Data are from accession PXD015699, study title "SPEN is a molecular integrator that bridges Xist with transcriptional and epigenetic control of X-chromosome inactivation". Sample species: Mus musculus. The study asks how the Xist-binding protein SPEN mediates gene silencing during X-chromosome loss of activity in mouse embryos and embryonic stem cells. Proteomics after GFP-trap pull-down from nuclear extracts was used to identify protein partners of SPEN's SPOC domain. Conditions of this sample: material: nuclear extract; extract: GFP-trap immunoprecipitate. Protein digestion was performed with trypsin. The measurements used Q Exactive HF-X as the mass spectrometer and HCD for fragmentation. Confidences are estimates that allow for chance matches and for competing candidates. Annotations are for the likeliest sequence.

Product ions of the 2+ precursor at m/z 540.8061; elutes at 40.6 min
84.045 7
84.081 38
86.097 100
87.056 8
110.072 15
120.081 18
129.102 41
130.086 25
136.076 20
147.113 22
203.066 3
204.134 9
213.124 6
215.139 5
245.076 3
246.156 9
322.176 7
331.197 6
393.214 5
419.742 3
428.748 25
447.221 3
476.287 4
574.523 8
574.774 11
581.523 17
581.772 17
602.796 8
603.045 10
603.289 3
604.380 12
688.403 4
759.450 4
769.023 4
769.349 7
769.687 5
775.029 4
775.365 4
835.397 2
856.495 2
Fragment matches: 147.113 = y(1)+; 204.134 = y(2)+; 447.221 = y(4)+; 688.403 = y(6)+; 856.495 = y(8)+; 428.748 = y(8)++; 322.176 = b(3)+; 393.214 = b(4)+; 129.102 = y(1)-H2O+; 130.086 = y(1)-NH3+; 419.742 = y(8)-H2O++; 476.287 = y(9)-H2O++; 84.045 = a(1)+; 84.081 = imm(K-NH3); 86.097 = imm(L/I); 87.056 = imm(N)
Interpretation: [Gln->pyro-Glu]-QLPAIKNEGK
Match probability: 0.99
PTMs: cyclisation to pyroglutamate on the N-terminus
Theoretical neutral mass: 1079.5975 Da
Cleavages seen: 6 of 9
Taxon: Mus musculus
Measured neutral mass: 1079.598 Da
Residues the ladder does not order: Q1-L2, I5-K6, N7-E8